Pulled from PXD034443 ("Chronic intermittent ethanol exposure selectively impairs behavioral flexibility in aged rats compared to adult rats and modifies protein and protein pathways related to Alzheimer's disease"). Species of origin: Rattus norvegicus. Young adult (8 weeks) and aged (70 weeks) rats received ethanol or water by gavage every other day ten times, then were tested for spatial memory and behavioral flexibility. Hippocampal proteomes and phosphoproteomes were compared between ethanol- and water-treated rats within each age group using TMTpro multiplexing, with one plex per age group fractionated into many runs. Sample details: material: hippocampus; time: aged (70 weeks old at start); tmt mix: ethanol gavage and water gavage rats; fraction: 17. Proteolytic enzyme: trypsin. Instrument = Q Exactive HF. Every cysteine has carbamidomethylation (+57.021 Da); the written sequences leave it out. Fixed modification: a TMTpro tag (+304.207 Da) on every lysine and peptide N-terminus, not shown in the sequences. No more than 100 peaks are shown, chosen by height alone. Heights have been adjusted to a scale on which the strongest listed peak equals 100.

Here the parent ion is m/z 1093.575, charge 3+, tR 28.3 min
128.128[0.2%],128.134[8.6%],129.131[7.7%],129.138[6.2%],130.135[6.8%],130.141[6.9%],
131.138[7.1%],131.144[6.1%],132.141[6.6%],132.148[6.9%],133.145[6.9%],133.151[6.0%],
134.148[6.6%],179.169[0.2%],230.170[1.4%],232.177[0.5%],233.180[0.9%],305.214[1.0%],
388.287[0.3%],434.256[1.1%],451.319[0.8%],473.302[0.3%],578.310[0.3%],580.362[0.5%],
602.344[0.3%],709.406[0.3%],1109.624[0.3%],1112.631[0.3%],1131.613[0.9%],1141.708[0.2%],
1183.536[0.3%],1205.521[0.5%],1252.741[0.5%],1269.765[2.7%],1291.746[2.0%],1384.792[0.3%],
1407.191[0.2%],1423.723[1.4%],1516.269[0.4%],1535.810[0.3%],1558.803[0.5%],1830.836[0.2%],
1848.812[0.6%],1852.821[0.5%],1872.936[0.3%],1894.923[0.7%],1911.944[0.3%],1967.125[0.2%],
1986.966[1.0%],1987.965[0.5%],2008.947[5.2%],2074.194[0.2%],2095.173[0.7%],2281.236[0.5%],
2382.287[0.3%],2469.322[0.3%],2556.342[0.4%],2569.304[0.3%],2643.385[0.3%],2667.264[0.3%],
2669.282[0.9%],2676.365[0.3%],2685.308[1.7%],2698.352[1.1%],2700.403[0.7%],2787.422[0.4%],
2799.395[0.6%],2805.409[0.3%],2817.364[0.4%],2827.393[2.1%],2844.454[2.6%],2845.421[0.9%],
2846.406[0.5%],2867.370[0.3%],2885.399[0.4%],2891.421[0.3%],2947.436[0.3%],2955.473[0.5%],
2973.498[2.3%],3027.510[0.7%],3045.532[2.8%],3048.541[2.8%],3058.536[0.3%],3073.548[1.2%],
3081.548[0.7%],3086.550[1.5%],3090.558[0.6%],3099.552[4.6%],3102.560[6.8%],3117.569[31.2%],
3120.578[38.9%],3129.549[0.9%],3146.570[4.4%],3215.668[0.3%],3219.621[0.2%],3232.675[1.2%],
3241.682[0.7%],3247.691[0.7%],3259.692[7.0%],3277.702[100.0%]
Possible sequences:
  EGSGSSSTGEQKEDQKEEK with a sodium ion in place of a proton (+21.982 Da); the site is not settled (0.40)
  none of these (0.60)
Precursor neutral mass: 3277.703 Da
Identified fragments: reporter = 128.134; reporter = 129.131; reporter = 131.138; reporter = 130.141; reporter = 132.148; reporter = 133.145; reporter = 130.135; reporter = 134.148; reporter = 132.141; reporter = 129.138; reporter = 131.144; reporter = 133.151; y5 = 1269.765; b1 = 434.256; cleaved tag = 305.214; y18 = 2845.421; y1 = 451.319; b13 = 1894.923; b10 = 1205.521; y18 isotope = 2846.406; y2 = 580.362; y5-NH3 = 1252.741; b3 = 578.310; y6 = 1384.792; y3 = 709.406; y9 = 2074.194; reporter = 128.128; y4 = 1141.708